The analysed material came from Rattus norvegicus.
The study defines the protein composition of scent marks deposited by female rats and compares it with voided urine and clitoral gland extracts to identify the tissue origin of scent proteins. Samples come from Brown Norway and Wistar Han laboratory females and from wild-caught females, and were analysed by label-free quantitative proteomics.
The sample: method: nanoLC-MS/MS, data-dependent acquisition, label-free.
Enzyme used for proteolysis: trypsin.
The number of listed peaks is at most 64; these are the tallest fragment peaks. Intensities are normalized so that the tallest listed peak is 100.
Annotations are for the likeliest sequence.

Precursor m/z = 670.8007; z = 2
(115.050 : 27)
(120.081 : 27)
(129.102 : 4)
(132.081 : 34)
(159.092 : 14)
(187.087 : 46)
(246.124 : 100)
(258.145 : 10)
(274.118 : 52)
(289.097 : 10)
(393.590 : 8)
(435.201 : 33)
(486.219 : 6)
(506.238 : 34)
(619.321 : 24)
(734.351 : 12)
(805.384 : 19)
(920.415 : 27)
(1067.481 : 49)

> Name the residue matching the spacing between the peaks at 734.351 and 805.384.
A residue mass of 71.037, that of alanine (A), matches the observed gap of 71.033.

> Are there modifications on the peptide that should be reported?
Yes, it bears carbamidomethylation on C9.

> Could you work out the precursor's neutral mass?
The calculation (m/z − 1.00728) × 2 returns 1339.587 Da.

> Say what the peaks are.
435.20  y3
506.24  y4
619.32  y5
734.35  y6
805.38  y7
920.42  y8
1067.48  y9
274.12  b2
129.10  y1-H2O
258.15  y2-NH3
246.12  a2
289.10  int C[+57.0215]Q
120.08  imm(F)
159.09  imm(W)

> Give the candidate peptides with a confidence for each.
SWFDADLAC[+57.0215]QK
Reliability: near certain, 99%
Close rivals: none in contention

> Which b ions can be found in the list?
b2.

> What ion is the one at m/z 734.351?
m/z 734.351, ion y6, the last 6 residues (DLACQK), charge 1+.

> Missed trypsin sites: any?
No site was missed.